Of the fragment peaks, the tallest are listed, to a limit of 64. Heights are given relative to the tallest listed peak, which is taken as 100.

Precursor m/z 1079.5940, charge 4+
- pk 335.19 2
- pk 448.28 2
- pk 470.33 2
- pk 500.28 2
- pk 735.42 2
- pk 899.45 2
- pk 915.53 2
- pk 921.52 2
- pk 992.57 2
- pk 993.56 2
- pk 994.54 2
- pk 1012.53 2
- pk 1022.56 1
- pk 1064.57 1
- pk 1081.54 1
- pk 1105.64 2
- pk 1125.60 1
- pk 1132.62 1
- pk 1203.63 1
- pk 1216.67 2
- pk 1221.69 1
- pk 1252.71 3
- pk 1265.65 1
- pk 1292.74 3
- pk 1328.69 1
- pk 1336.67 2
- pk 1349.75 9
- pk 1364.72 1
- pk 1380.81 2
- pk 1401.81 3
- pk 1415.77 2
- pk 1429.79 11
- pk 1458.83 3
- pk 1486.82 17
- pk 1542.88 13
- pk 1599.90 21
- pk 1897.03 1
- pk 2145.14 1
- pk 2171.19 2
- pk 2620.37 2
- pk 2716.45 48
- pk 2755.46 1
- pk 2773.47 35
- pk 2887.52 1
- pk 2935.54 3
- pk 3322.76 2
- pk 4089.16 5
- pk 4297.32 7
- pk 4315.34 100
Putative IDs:
#1 [+57.0215]-LLSHC[+57.0215]LLVTLAAHLPAEFTPAVHASLDKFLASVSTVLTSK (confidence 20%)
#2 LLSH[+57.0215]C[+57.0215]LLVTLAAHLPAEFTPAVHASLDKFLASVSTVLTSK (confidence 5%)
#3 LLSHC[+57.0215]LLVTLAAH[+57.0215]LPAEFTPAVHASLDKFLASVSTVLTSK (confidence 5%)
#4 anything else (confidence 70%)
These differ only in where the modification sits.
Precursor neutral mass: 4314.347 Da
Labelled peaks under the best match: y3 (335.19), y4 (448.28), y7 (735.42), y9 (921.52), y10 (992.57), b8 (993.56), b18++ (1022.56), y11 (1105.64), y35+++ (1216.67), y12 (1252.71), b12 (1349.75), y13 (1380.81), a13 (1458.83), b13 (1486.82), b14 (1599.90), b17 (1897.03), b19 (2145.14), y21 (2171.19), b24 (2620.37), y26 (2716.45), b27 (2935.54), y32 (3322.76), prec (4315.34)

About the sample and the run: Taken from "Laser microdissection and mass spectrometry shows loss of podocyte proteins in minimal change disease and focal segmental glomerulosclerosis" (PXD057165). Species of origin: Homo sapiens. enzyme=trypsin. Which instrument? Q Exactive.